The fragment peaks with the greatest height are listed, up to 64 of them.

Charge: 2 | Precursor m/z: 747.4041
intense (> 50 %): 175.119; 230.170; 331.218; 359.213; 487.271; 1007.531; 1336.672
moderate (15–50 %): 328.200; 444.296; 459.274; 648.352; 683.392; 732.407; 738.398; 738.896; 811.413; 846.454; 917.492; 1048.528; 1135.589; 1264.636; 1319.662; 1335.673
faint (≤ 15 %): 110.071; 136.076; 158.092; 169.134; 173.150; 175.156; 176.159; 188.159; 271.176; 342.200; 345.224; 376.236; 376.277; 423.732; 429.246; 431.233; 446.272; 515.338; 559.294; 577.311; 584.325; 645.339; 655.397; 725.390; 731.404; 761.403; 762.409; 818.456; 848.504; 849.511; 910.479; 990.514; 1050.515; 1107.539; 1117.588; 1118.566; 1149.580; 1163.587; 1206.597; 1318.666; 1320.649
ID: [TMT6plex]-EQPVYAMTGLR 99%
Mods: a TMT 6/10/11-plex tag on the N-terminus; Theoretical neutral mass: 1492.7911 Da; Precursor error: +1.7 ppm; Share of listed intensity explained: 69%; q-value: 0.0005; Protein match: Acylglycerol kinase, mitochondrial (Agk, Q9ESW4); Protein's organism: Mus musculus; Residues the ladder does not order: none
Matched peaks: 175.12 y1 | 345.22 y3 | 446.27 y4 | 577.31 y5 | 648.35 y6 | 811.41 y7 | 910.48 y8 | 1007.53 y9 | 1135.59 y10 | 359.21 b1 | 487.27 b2 | 584.33 b3 | 683.39 b4 | 846.45 b5 | 917.49 b6 | 1048.53 b7 | 1149.58 b8 | 1206.60 b9 | 158.09 y1-NH3 | 271.18 y2-NH3 | 328.20 y3-NH3 | 429.25 y4-NH3 | 990.51 y9-NH3 | 1117.59 y10-H2O | 1118.57 y10-NH3 | 331.22 a1 | 459.27 a2 | 655.40 a4 | 818.46 a5 | 738.40 precursor-H2O++ | 738.90 precursor-NH3++ | 136.08 imm. Y | 230.17 cleaved tag

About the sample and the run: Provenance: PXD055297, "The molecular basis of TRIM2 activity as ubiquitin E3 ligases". The study covers Homo sapiens and Mus musculus. Recorded for this sample: method: TMT isobaric labelling, high pH reversed-phase fractionation, nanoLC-MS/MS DDA; fraction: fraction 10. Peptides were generated by digestion with trypsin. Fragmentation was done with HCD.